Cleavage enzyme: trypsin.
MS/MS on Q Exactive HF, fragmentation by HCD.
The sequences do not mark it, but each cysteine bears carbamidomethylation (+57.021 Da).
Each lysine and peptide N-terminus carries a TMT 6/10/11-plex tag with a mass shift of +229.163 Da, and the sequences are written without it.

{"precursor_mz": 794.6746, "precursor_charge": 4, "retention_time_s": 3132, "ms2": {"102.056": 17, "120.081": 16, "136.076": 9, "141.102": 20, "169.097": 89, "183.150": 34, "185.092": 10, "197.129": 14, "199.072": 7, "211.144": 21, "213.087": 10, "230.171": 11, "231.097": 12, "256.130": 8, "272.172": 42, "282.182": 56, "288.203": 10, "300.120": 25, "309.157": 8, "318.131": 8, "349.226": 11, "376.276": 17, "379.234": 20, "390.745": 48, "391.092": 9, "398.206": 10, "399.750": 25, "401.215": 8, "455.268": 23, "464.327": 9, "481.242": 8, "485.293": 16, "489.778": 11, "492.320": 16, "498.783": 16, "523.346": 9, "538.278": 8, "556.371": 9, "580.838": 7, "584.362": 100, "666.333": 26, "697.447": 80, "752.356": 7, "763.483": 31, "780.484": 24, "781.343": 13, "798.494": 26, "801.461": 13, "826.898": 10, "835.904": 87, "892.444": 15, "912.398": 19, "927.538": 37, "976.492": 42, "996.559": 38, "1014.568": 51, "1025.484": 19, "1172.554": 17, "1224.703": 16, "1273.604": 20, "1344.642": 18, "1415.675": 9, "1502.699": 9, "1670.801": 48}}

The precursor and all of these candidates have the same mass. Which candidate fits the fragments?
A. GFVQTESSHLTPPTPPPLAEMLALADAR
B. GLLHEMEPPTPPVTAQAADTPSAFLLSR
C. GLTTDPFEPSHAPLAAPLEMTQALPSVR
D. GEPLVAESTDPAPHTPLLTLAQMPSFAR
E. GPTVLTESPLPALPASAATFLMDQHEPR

Select E (GPTVLTESPLPALPASAATFLMDQHEPR). Series b and y, matched ions: 0 for A, 0 for B, 1 for C, 0 for D and 22 for E.

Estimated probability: 99%
Peak annotations:
102.056: immonium E
120.081: immonium F
141.102: PA-CO internal
169.097: PA internal
183.150: PL-CO internal
185.092: SP internal
211.144: PL internal
213.087: TE-H2O internal
230.171: whole tag
231.097: TE internal
256.130: PAS internal
272.172: y2+
282.182: LPA internal
300.120: TES-H2O internal
318.131: TES internal
379.234: PLPA internal
398.206: PASAA internal
401.215: y3+
485.293: b3+
492.320: PLPAL internal
538.278: y4+
556.371: a4+
584.362: b4+
666.333: y5+
697.447: b5+
780.484: b6-H2O+
798.494: b6+
826.898: y15-H2O++
835.904: y15++
892.444: y16++
912.398: y7+
927.538: b7+
976.492: y18++
996.559: b8-H2O+
1014.568: b8+
1025.484: y8+
1172.554: y9+
1224.703: b10+
1273.604: y10+
1344.642: y11+
1415.675: y12+
1502.699: y13+
1670.801: y15+